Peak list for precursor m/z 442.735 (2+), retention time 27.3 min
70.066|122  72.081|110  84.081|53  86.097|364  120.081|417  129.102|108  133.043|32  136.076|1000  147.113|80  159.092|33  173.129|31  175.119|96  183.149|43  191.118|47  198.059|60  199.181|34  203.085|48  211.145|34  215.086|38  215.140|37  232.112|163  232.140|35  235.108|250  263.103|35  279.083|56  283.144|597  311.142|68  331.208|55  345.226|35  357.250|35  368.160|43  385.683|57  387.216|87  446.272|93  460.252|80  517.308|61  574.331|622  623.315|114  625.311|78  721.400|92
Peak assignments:
- 175.12: y1 +R
- 232.14: y2 +G
- 345.23: y3 +I
- 446.27: y4 +T
- 517.31: y5 +A
- 574.33: y6 +G
- 721.40: y7 +F
- 311.14: b2 +YF
- 368.16: b3 +G
- 283.14: a2
- 215.14: int TI
- 86.10: imm L/I
- 120.08: imm F
- 136.08: imm Y
Likeliest peptide: YFGATIGR, probability 99%
Modifications: none | Molecular formula: C41H61N11O11 | Intensity explained: 65% | Backbone bonds with an ion: 7 of 7 | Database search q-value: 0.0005 | Observed mass: 883.455 Da

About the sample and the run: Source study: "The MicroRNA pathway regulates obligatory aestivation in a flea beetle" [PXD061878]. This sample is of Psylliodes chrysocephalus origin. Sample details: material: whole body, adult females (pool of 4). Digestion was done with trypsin. Recorded with HCD fragmentation (instrument: Q Exactive).